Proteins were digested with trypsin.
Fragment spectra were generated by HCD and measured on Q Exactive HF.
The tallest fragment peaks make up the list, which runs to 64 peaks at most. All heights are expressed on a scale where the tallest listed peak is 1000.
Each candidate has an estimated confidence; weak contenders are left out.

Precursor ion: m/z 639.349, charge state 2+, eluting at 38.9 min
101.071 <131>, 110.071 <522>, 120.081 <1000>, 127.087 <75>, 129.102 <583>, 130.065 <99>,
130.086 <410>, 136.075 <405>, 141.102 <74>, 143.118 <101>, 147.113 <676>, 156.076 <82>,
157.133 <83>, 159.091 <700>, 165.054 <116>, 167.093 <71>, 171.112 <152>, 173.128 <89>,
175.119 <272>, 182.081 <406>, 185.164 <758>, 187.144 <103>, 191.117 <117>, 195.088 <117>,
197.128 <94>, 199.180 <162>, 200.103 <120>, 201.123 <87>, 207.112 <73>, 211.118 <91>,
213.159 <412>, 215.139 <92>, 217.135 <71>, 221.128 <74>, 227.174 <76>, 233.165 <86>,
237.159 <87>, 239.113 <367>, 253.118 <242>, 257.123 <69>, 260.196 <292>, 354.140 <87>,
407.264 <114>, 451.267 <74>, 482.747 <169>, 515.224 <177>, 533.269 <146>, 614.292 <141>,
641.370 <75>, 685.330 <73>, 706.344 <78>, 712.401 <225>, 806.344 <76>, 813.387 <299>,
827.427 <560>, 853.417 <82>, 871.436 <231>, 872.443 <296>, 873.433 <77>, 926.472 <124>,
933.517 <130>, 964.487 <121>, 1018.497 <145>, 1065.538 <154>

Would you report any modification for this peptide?
Affirmative: deamidation on N5.

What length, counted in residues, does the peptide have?
A total of 11 residues.

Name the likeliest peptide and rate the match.
IVTHN[Deamidated]ASFFLK (near certain, 99%)

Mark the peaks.
m/z 147.113: y1
m/z 260.196: y2
m/z 407.264: y3
m/z 641.370: y5
m/z 712.401: y6
m/z 827.427: y7
m/z 964.487: y8
m/z 482.747: y8 2+
m/z 1065.538: y9
m/z 533.269: y9 2+
m/z 213.159: b2
m/z 451.267: b4
m/z 871.436: b8
m/z 1018.497: b9
m/z 129.102: y1-H2O
m/z 130.086: y1-NH3
m/z 706.344: b7-H2O
m/z 853.417: b8-H2O
m/z 185.164: a2
m/z 173.128: internal VT-CO
m/z 201.123: internal VT
m/z 211.118: internal TH-CO
m/z 239.113: internal TH
m/z 354.140: internal THN[Deamidated]
m/z 110.071: immonium H
m/z 120.081: immonium F

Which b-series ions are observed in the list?
b2, b4, b8 and b9.

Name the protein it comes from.
rRNA 2'-O-methyltransferase fibrillarin (PCOR1329_LOCUS78496, A0ABN9XSI9, Prorocentrum cordatum), residues 286 to 296.

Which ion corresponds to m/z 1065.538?
What appears at m/z 1065.538 is y9, namely the last 9 residues (THNASFFLK), charge 1+.